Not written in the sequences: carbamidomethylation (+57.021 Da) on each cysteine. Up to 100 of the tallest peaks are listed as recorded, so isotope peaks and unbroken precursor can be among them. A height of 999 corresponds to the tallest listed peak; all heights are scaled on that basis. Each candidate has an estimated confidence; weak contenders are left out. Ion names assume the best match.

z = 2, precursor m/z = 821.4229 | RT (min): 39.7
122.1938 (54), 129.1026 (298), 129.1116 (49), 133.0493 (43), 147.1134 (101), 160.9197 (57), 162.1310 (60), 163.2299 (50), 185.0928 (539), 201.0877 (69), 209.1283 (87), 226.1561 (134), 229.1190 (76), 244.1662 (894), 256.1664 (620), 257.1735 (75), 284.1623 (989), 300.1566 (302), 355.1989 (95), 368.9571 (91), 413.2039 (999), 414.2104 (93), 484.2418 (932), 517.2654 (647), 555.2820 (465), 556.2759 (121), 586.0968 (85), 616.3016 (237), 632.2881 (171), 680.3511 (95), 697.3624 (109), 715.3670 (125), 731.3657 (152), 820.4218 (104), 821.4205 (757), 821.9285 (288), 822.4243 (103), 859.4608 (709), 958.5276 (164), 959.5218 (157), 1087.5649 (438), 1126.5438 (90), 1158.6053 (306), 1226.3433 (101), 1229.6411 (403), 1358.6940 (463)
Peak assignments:
mz,ion
147.1134,y1
244.1662,y2
517.2654,y5
632.2881,y6
731.3657,y7
859.4608,y8
958.5276,y9
1087.5649,y10
1158.6053,y11
1229.6411,y12
484.2418,b5
555.2820,b6
129.1026,y1-H2O
226.1561,y2-H2O
355.1989,y3-H2O
201.0877,int(AE)
229.1190,int(EV)
300.1566,int(AEV)
Match: (+43.01)-AAVQAAEVKVDGSEPK (fairly high, 90%)
PTMs: carbamylation on the N-terminus | Monoisotopic mass: 1640.8370 Da | Explained intensity: 49% | Bonds covered: 10 of 15 | Protein match: Lysine--tRNA ligase (KARS1, Q15046) | Protein's organism: Homo sapiens | Observed mass: 1640.831 Da

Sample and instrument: Species sampled: Homo sapiens. The proteins underwent trypsin digestion. Fragmented using HCD.